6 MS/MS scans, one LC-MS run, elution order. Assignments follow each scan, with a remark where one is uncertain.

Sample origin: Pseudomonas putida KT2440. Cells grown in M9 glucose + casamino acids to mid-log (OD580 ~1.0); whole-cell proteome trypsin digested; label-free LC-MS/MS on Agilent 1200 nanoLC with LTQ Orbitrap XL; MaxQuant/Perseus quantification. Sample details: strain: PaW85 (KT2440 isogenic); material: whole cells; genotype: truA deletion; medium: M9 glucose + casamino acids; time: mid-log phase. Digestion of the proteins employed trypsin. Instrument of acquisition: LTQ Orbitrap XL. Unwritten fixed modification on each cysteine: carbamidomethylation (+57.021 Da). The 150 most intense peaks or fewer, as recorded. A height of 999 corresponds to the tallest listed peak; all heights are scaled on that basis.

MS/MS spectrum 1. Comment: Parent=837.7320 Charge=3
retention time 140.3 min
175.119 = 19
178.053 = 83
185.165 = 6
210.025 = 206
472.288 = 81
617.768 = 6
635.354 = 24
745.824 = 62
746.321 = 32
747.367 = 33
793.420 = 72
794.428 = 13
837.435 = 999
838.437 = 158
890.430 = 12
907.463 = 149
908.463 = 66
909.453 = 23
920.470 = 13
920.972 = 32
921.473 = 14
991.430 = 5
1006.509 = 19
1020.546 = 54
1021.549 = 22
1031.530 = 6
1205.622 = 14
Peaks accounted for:
* 907.463 = y8
* 472.288 = y4
* 793.420 = y7
* 908.463 = y8 isotope
* 745.824 = b14(2+)
* 1020.546 = y9
* 747.367 = b7
* 746.321 = b14(2+) isotope
* 635.354 = y5
* 1021.549 = y9 isotope
* 175.119 = y1
* 1205.622 = y11
* 794.428 = y7 isotope
* 890.430 = y8-17
* 617.768 = b11(2+)
* 991.430 = b9
Peptide candidates:
#1 KDGGEFIEDNEANALNGTYPLSR as its M+1 isotope | 45%
#2 KEGGEFVEDNEANALNGTYPLSR as its M+1 isotope | 45%
More than one peptide fits the precursor and some of the fragments.

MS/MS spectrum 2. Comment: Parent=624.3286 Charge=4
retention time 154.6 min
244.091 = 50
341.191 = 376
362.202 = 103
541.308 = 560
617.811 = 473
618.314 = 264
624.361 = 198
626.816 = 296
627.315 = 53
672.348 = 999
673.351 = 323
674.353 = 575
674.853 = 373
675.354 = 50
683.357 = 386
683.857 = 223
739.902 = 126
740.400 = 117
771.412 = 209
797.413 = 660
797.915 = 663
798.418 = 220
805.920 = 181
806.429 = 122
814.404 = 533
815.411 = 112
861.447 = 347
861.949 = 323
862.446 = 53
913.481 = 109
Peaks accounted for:
* 672.348 = y6
* 797.915 = b14(2+) isotope
* 797.413 = b14(2+)
* 674.353 = y18(3+)
* 541.308 = y5
* 814.404 = b7
* 617.811 = b11-18(2+)
* 683.357 = b12(2+)
* 341.191 = y3
* 861.447 = b15(2+)
* 673.351 = y6 isotope
* 861.949 = b15(2+) isotope
* 626.816 = b11(2+)
* 618.314 = b11-18(2+) isotope
* 683.857 = b12(2+) isotope
* 798.418 = b14(2+) 2nd isotope
* 771.412 = y7
* 739.902 = b13(2+)
* 740.400 = b13(2+) isotope
* 815.411 = b7 isotope
* 862.446 = b15(2+) 2nd isotope
* 627.315 = b11(2+) isotope
* 244.091 = int(DQ)
Peptide candidates:
#1 SLDRNIDVHTTLIDQVMTVHGK as its M+2 isotope | 98%
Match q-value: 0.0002

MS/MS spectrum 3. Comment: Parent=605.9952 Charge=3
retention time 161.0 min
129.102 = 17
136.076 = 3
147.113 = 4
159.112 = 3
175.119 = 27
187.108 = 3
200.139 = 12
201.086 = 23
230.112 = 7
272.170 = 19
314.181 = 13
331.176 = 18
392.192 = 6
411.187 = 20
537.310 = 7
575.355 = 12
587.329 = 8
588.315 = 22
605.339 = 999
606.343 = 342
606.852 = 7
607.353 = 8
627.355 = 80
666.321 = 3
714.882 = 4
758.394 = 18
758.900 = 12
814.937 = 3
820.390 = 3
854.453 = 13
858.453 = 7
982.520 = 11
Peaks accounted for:
* 758.394 = y14(2+)
* 129.102 = y1-18
* 758.900 = y14(2+) isotope
* 858.453 = y16(2+)
* 714.882 = y13(2+)
* 147.113 = y1
* 187.108 = b2
* 814.937 = y15(2+)
* 159.112 = a2
Peptide candidates:
#1 VSLSGAQAEAWREALVK as its M+1 isotope | 90%
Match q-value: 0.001

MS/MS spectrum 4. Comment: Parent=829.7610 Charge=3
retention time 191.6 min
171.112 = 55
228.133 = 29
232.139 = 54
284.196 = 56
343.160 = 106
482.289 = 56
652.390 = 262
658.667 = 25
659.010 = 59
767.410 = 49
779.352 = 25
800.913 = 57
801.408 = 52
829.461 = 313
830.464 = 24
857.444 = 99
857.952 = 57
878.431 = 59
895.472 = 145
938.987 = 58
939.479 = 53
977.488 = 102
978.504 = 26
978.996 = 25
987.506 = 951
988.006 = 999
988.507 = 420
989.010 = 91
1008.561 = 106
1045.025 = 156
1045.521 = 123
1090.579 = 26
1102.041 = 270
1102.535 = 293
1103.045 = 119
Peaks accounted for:
* 988.006 = y17(2+) isotope
* 987.506 = y17(2+)
* 988.507 = y17(2+) 2nd isotope
* 1102.535 = y19(2+) isotope
* 1102.041 = y19(2+)
* 652.390 = y6
* 1045.025 = y18(2+)
* 895.472 = y8
* 1045.521 = y18(2+) isotope
* 1103.045 = y19(2+) 2nd isotope
* 343.160 = int(IND)
* 1008.561 = y9
* 857.444 = y15(2+)
* 989.010 = y17(2+) 3rd isotope
* 878.431 = y8-17
* 938.987 = y16(2+)
* 800.913 = y14(2+)
* 857.952 = y15(2+) isotope
* 482.289 = y4
* 284.196 = b3
* 171.112 = b2
* 232.139 = y2
* 801.408 = y14(2+) isotope
* 767.410 = y7
* 228.133 = int(IN)
* 978.504 = y17-18(2+)
Peptide candidates:
#1 GLINDPYLDDSFKIQDGLHIGR as its M+1 isotope | 99%
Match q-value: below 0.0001

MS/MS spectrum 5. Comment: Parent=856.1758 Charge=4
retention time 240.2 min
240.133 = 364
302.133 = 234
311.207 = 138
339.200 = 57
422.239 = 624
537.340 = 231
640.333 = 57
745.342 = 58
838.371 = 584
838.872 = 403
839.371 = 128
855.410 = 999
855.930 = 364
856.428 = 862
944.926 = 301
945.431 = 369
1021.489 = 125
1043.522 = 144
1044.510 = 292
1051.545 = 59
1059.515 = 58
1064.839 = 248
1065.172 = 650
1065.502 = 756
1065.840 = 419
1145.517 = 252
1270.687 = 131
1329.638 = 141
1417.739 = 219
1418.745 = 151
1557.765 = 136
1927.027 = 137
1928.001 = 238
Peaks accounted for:
* 1065.502 = y29(3+) 2nd isotope
* 1065.172 = y29(3+) isotope
* 422.239 = b7(2+)
* 838.371 = y15(2+)
* 1065.840 = y29(3+) 3rd isotope
* 838.872 = y15(2+) isotope
* 945.431 = y17(2+) isotope
* 944.926 = y17(2+)
* 1064.839 = y29(3+)
* 1417.739 = b13
* 1418.745 = b13 isotope
* 1270.687 = b12
* 839.371 = y15(2+) 2nd isotope
* 745.342 = y13(2+)
Peptide candidates:
#1 LLMDTLRAEGLGFLNVADSATHHEM(ox)ADLYAK as its M+3 isotope | 60%
#2 another sequence or form | 40%

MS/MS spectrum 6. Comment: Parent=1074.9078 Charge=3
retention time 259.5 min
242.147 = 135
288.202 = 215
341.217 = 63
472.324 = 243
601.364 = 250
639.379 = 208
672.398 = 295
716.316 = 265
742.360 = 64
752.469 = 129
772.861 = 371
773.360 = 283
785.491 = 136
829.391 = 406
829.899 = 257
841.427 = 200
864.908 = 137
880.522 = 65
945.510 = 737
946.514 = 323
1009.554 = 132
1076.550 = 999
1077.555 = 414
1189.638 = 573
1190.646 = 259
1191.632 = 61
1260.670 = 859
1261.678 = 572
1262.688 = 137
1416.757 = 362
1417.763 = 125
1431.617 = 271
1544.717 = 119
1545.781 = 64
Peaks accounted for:
* 945.510 = y8
* 946.514 = y8 isotope
* 672.398 = y6
* 601.364 = y5
* 472.324 = y4
* 288.202 = y2
* 639.379 = b7
* 785.491 = y7
* 242.147 = b3
* 1009.554 = b10
* 752.469 = b8
* 880.522 = b9
* 341.217 = b4
Peptide candidates:
#1 AGIVQGLLQEFSLSSQEGVALM(ox)CLAEALLR as its M+3 isotope | 90%
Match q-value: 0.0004